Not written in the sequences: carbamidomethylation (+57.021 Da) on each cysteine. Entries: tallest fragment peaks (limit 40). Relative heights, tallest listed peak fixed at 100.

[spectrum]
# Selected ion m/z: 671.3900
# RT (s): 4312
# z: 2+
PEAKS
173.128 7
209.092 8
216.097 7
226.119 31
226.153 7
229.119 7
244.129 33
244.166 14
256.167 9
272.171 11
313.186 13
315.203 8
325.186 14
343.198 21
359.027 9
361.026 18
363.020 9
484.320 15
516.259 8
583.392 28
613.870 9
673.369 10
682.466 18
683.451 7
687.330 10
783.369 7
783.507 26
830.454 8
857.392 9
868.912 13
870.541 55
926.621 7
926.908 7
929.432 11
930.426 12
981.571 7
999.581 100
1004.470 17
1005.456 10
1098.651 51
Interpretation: DKVESTVVVIPR
Estimated confidence: very high, 99%
Theoretical neutral mass: 1340.7664 Da | Error: -0.7 ppm | Bonds covered: 9 of 11 | Source protein: Probable cytosol aminopeptidase (pepA, O67868) | Residues: 103-114 | Observed mass: 1340.765 Da
Peak annotations: b2-18 = 226.119 | int VE = 229.119 | b2 = 244.129 | y2 = 272.171 | a3 = 315.203 | b3-18 = 325.186 | b3 = 343.198 | y4 = 484.320 | y5 = 583.392 | y11^2 = 613.870 | y6 = 682.466 | y7 = 783.507 | y8 = 870.541 | y9-18 = 981.571 | y9 = 999.581 | y10 = 1098.651

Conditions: The sample analysed here came from Aquifex aeolicus. Protein digestion was performed with trypsin. The fragmentation method was HCD, and the measurements were made on Q Exactive.